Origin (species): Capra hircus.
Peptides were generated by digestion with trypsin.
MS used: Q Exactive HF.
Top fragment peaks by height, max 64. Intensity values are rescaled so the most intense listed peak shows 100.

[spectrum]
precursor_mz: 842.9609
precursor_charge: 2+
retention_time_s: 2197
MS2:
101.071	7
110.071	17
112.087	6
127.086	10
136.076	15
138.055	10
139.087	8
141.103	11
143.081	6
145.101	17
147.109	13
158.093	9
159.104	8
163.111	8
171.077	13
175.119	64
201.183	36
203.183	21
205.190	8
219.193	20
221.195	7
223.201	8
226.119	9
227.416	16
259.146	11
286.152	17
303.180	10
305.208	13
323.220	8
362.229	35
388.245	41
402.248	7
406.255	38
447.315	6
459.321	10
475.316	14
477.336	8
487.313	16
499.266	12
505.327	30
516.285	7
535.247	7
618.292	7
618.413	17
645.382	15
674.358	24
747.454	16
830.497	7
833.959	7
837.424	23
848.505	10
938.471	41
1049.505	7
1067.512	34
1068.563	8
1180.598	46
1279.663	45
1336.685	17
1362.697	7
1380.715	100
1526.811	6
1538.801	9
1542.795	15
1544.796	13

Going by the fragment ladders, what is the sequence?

The precursor's neutral mass is 1683.907 Da, given m/z 842.9609 and charge 2+.

y ions read from the C-terminal end; the starting point is water plus a proton (19.018):
y1 175.119: +156.101 = R
y2 303.180: +128.061 = Q
y3 402.248: +99.068 = V
y4 516.285: +114.037 = N
y6 674.358: +158.073 = possibly A + S, or G + T
y7 837.424: +163.066 = Y
y8 938.471: +101.047 = T
y9 1067.512: +129.041 = E
y10 1180.598: +113.086 = L/I
y11 1279.663: +99.065 = V
Between the last y ion and the whole peptide (MH+): 405.25 = T with the terminal +304.21

b-ion ladder, read starting at the N-terminus, from a single proton (1.007):
b1 406.255: +405.248 = T with the terminal +304.21
b2 505.327: +99.072 = V
b3 618.413: +113.086 = L/I
b4 747.454: +129.041 = E
b5 848.505: +101.051 = T

Partial sequence: (+304.21)-TVLETY<158.073>NVQR. Any L could be I.

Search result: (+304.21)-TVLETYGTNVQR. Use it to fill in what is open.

- GT: calculated 158.069, observed 158.073
Its calculated mass is 1683.910 Da, and the precursor gives 1683.907.

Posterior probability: 99%
Annotated peaks: 101.07 immonium Q, 112.09 immonium R-NH3, 136.08 immonium Y, 158.09 y(1)-NH3+, 175.12 y(1)+, 286.15 y(2)-NH3+, 303.18 y(2)+, 402.25 y(3)+, 406.26 b(1)+, 477.34 a(2)+, 487.31 b(2)-H2O+, 499.27 y(4)-NH3+, 505.33 b(2)+, 516.29 y(4)+, 618.41 b(3)+, 674.36 y(6)+, 747.45 b(4)+, 830.50 b(5)-H2O+, 833.96 parent-H2O++, 837.42 y(7)+, 848.51 b(5)+, 938.47 y(8)+, 1049.51 y(9)-H2O+, 1067.51 y(9)+, 1180.60 y(10)+, 1279.66 y(11)+